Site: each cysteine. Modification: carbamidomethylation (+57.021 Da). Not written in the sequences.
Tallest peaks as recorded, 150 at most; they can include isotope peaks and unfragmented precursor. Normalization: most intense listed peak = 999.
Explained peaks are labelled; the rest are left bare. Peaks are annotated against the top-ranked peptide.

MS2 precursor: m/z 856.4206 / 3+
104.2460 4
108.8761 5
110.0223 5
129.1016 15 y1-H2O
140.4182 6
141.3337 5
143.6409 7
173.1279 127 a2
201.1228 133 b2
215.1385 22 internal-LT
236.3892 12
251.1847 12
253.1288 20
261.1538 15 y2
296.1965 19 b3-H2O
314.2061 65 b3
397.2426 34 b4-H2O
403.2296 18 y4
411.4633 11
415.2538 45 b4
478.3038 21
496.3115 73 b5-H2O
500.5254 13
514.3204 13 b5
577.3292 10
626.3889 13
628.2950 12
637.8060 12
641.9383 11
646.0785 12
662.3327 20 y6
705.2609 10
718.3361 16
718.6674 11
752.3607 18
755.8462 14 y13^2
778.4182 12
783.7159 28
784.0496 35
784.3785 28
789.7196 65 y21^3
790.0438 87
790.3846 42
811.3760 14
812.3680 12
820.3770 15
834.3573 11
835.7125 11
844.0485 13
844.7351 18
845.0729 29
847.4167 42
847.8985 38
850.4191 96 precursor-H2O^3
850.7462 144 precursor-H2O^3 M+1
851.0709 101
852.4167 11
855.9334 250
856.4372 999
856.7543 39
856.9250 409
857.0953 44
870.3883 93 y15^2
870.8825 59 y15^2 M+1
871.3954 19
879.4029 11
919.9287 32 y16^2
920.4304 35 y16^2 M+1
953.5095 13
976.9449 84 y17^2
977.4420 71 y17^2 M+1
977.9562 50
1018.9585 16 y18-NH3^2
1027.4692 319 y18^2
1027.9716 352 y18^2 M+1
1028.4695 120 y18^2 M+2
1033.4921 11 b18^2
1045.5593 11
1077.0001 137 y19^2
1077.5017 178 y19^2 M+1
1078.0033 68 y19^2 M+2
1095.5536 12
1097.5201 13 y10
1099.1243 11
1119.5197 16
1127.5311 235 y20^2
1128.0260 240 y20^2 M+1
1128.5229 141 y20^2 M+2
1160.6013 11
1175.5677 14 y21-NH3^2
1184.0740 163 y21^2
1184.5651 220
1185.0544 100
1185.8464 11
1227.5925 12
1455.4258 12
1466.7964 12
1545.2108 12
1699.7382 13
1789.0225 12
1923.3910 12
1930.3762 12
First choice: SILTVTNVTQEHFGNYTCVAANK
Posterior probability: 0.99
Modifications: only the fixed ones | Chemical formula: C111H175N31O37S | Monoisotopic mass: 2566.2486 Da | Error: -3.4 ppm | Backbone bonds with an ion: 13 of 22 | Observed mass: 2566.240 Da | Order taken from the database: S1-I2, T9-Q10, E11-F13, G14-T17, N22-K23

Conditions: Fragmentation: HCD. Sample: chemically synthesised peptides.